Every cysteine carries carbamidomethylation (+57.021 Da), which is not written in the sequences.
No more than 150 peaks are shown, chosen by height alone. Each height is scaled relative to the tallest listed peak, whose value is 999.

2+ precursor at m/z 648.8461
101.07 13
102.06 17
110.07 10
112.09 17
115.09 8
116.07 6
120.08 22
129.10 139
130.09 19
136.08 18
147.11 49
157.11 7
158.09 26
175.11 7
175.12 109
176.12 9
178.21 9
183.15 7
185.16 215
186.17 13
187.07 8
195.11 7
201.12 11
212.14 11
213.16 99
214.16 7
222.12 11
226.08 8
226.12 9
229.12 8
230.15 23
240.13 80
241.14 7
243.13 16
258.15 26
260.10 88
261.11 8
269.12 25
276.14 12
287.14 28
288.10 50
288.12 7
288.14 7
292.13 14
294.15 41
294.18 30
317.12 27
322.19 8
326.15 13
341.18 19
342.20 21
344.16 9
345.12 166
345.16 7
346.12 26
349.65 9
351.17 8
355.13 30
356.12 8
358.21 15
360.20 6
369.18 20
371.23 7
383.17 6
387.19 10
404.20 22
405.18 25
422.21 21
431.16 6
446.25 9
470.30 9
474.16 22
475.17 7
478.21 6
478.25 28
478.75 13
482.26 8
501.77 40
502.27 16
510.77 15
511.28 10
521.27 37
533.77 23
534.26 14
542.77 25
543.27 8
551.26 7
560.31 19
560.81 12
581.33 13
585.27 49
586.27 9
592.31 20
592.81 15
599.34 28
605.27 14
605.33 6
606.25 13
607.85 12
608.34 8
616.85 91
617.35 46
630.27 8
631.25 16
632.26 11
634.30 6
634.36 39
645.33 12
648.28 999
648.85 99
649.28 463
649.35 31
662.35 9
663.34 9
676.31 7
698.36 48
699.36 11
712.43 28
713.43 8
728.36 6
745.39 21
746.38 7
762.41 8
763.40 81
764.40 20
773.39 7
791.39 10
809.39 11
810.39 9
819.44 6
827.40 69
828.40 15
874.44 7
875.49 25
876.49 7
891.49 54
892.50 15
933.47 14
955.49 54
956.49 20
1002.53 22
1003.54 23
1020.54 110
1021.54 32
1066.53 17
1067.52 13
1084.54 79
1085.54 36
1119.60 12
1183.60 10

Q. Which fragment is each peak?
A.
  147.11 y1 +K
  294.15 y2 +M(+15.99)
  422.21 y3 +Q
  585.27 y4 +Y
  698.36 y5 +L
  827.40 y6 +E
  955.49 y7 +K
  478.25 y7^2
  1084.54 y8 +E
  542.77 y8^2
  1183.60 y9 +V
  592.31 y9^2
  213.16 b2 +LV
  342.20 b3 +E
  470.30 b4 +K
  599.34 b5 +E
  712.43 b6 +L
  875.49 b7 +Y
  129.10 y1-H2O
  130.09 y1-NH3
  230.15 y2-CH4SO
  276.14 y2-H2O
  358.21 y3-CH4SO
  404.20 y3-H2O
  405.18 y3-NH3
  521.27 y4-CH4SO
  634.36 y5-CH4SO
  763.40 y6-CH4SO
  809.39 y6-H2O
  891.49 y7-CH4SO
  446.25 y7-CH4SO^2
  1020.54 y8-CH4SO
  1066.53 y8-H2O
  510.77 y8-CH4SO^2
  533.77 y8-H2O^2
  534.26 y8-NH3^2
  1119.60 y9-CH4SO
  560.31 y9-CH4SO^2
  581.33 b5-H2O
  185.16 a2
  616.85 p-CH4SO^2
  648.85 p^2
  369.18 internal EKE-H2O
  371.23 internal KEL
  387.19 internal EKE
  101.07 immonium Q
  102.06 immonium E
  136.08 immonium Y
  186.17 a2 isotope
  214.16 b2 isotope
  478.75 y7^2 isotope
  511.28 y8-CH4SO^2 isotope
  543.27 y8^2 isotope
  560.81 y9-CH4SO^2 isotope
  586.27 y4 isotope
  592.81 y9^2 isotope
  617.35 p-CH4SO^2 isotope
  649.35 p^2 isotope
  699.36 y5 isotope
  713.43 b6 isotope
  764.40 y6-CH4SO isotope
  810.39 y6-H2O isotope
  828.40 y6 isotope
  876.49 b7 isotope
  892.50 y7-CH4SO isotope
  956.49 y7 isotope
  1021.54 y8-CH4SO isotope
  1067.52 y8-H2O isotope
  1085.54 y8 isotope

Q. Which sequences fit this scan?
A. LVEKELYQM(+15.99)K
ID confidence: 99%

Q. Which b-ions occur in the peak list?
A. b2, b3, b4, b5, b6 and b7.

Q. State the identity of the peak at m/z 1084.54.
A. The signal at m/z 1084.54 corresponds to y8, namely the last 8 residues (EKELYQMK), charge 1+.

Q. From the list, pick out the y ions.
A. y1, y2, y3, y4, y5, y6, y7, y8 and y9.